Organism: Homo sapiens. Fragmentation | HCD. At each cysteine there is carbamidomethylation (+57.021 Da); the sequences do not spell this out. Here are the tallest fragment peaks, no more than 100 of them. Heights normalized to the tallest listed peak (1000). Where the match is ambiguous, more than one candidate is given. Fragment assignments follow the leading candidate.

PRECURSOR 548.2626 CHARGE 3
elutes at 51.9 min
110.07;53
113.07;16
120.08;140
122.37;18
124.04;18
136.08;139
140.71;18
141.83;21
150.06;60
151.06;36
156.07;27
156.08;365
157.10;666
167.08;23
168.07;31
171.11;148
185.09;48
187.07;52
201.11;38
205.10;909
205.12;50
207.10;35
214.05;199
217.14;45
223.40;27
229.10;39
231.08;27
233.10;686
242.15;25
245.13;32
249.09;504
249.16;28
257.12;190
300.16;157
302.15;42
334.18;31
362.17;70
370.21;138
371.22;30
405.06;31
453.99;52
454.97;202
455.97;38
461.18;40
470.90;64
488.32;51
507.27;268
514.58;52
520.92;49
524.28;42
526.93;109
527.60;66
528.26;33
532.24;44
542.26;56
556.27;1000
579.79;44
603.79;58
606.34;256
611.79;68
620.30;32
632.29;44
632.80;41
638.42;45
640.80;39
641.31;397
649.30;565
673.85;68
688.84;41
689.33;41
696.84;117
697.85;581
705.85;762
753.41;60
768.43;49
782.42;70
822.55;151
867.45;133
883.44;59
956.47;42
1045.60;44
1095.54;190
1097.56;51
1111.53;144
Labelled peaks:
| m/z | ion |
|---|---|
| 156.08 | y1 |
| 257.12 | y2 |
| 370.21 | y3 |
| 507.27 | y4 |
| 606.34 | y5 |
| 753.41 | y6 |
| 867.45 | y7 |
| 1111.53 | y9 |
| 556.27 | y9^2 |
| 649.30 | y11^2 |
| 705.85 | y12^2 |
| 470.90 | y12^3 |
| 514.58 | y13^3 |
| 233.10 | b2 |
| 532.24 | b5 |
| 245.13 | y4-H2O^2 |
| 611.79 | y10-H2O^2 |
| 673.85 | y12-CH4SO^2 |
| 696.84 | y12-H2O^2 |
| 205.10 | a2 |
| 526.93 | parent-CH4SO^3 |
| 542.26 | parent-H2O^3 |
| 171.11 | int IG |
| 187.07 | int GE |
| 300.16 | int IGE |
| 302.15 | int MIG |
| 110.07 | imm(H) |
| 120.08 | imm(F) |
Match: TMIGEPM(ox)NFVHLTH, fairly confident
Modifications: oxidation on M7 | Molecular formula: C72H111N19O21S2 | Backbone bonds with an ion: 11 of 13 | Stretches of unproven order: G4-E5, P6-M7